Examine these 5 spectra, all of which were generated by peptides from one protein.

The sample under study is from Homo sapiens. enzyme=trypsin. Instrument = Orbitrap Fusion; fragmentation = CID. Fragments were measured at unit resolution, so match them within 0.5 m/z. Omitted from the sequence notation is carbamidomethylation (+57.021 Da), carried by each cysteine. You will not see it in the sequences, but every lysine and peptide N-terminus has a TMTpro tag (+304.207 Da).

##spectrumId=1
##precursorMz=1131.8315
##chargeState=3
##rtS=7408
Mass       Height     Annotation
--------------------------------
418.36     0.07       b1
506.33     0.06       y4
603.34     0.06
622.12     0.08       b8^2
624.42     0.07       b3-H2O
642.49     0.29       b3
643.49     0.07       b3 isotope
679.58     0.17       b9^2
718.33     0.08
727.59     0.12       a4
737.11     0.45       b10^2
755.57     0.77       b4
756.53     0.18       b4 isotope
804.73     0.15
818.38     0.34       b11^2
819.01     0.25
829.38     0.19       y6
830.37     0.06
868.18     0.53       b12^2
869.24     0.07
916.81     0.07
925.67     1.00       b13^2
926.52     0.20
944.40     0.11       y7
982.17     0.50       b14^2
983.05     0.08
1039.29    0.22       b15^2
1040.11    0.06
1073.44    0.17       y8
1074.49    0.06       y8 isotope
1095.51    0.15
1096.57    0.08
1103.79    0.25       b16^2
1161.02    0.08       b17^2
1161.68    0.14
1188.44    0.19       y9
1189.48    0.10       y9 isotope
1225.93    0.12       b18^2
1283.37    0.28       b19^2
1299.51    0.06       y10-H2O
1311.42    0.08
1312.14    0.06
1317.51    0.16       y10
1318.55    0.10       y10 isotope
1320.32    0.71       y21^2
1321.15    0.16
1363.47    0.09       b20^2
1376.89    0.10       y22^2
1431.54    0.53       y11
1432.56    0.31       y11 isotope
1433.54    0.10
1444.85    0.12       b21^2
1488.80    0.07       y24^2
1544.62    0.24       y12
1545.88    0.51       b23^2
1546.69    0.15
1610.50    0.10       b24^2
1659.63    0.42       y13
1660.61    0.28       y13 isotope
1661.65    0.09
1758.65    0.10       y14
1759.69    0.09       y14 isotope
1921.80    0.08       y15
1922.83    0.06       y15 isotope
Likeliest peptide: ISHIPENFDDYVDINEDEDCYSDER (high)

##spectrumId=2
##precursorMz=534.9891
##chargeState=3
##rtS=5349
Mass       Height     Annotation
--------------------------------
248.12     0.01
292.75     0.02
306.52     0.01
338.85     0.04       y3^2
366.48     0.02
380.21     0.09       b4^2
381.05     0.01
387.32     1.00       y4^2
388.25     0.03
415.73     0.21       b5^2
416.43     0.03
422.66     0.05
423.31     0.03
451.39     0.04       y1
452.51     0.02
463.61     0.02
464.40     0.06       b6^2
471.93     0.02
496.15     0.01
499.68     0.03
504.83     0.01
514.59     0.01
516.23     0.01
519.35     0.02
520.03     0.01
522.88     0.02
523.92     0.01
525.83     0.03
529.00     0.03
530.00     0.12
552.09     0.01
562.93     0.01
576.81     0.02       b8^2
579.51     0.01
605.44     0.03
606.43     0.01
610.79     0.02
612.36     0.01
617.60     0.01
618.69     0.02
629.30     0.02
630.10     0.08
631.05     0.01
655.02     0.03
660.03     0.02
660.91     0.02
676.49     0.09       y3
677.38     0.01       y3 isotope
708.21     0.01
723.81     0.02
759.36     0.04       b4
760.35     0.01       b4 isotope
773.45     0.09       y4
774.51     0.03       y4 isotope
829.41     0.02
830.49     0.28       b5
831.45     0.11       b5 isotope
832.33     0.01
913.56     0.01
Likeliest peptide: HGIFAPPQK (high)

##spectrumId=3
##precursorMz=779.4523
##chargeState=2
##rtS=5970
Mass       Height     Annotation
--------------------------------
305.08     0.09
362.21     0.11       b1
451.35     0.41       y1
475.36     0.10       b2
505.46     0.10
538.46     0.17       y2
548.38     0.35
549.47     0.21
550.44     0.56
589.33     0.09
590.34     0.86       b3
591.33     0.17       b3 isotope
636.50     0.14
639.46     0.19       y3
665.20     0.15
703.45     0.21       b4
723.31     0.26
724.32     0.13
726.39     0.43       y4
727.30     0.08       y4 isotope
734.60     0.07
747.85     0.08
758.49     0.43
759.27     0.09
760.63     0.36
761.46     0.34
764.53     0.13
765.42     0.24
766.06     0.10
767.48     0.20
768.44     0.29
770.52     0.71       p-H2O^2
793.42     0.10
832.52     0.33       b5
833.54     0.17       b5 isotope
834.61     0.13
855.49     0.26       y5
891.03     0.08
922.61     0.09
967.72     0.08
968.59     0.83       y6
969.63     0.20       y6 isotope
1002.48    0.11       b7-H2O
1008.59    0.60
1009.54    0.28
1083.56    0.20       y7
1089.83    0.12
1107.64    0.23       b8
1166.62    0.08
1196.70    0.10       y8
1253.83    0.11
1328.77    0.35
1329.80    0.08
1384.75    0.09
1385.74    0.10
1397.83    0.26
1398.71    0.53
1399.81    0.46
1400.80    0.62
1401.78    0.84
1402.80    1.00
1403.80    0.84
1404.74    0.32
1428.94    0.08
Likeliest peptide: GLDIESTSK (high)

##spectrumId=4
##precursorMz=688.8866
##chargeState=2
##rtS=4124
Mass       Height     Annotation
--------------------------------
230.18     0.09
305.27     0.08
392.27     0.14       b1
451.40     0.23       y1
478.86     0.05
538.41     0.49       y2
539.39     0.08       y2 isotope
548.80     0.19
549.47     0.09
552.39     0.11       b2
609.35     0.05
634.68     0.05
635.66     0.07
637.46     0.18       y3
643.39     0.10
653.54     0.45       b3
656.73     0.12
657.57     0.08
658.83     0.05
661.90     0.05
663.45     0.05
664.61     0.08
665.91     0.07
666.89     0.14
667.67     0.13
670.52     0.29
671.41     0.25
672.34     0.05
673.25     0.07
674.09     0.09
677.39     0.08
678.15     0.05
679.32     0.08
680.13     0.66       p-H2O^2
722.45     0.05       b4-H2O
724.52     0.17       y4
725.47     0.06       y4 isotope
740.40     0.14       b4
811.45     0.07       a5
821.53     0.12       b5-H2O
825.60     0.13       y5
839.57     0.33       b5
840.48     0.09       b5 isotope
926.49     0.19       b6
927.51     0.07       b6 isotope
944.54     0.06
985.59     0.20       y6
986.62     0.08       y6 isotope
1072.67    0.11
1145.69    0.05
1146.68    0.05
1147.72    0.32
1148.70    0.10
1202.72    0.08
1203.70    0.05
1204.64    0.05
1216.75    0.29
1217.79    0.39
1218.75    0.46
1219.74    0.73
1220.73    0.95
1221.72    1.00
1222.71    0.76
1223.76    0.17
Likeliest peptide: SCTSVSK (high)

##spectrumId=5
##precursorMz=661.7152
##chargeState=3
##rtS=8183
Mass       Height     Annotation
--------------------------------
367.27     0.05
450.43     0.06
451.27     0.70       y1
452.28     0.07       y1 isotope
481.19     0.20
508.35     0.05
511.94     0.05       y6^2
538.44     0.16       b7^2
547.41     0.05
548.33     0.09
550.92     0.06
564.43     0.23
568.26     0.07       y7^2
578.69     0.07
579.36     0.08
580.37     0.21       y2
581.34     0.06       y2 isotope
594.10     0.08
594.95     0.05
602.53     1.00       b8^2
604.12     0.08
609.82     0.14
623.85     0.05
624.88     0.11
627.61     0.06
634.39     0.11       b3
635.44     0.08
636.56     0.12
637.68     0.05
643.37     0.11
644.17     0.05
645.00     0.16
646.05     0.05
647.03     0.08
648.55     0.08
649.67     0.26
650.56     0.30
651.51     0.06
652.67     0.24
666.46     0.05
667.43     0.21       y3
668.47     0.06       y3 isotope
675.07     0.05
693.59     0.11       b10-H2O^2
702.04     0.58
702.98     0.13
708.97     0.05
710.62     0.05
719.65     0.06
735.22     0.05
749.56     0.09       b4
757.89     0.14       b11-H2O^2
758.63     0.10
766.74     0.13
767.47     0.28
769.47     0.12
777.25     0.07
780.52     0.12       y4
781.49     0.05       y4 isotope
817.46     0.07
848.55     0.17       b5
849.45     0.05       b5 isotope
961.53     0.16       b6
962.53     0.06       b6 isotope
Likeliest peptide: DTIDVLNQISEK (high)

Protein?
Centrosome-associated protein 350 (CEP350, Q5VT06).